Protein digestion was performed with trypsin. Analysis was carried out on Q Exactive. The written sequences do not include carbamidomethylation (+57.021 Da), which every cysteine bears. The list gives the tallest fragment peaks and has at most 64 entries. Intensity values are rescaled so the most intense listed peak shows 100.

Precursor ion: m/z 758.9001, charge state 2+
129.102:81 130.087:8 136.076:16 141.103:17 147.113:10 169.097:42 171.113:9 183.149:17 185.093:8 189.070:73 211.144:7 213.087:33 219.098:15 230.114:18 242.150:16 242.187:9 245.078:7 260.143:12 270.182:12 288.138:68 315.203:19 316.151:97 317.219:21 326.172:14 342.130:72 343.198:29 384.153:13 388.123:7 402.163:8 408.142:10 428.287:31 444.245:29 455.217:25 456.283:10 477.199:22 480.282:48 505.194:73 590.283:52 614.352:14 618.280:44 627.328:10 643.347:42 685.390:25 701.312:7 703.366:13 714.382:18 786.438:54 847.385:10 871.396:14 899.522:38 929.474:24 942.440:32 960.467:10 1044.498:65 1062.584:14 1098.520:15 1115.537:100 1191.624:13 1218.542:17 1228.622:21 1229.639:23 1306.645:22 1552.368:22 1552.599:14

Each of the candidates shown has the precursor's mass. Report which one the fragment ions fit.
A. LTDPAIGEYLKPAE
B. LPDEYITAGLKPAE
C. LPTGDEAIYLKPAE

Answer: B
Matched b and y ions by option: 4 for A, 16 for B and 6 for C.

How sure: firm, 99%
Peak assignments: 136.076 immonium Y; 183.149 a2; 211.144 b2; 219.098 y2; 230.114 int(TAG); 242.150 int(AGL); 316.151 y3; 326.172 b3; 342.130 int(PDE); 343.198 y7(2+); 408.142 int(DEY); 444.245 y4; 455.217 b4; 505.194 int(PDEY); 590.283 a5; 614.352 y6; 618.280 b5; 685.390 y7; 786.438 y8; 899.522 y9; 960.467 b9; 1062.584 y10; 1191.624 y11; 1306.645 y12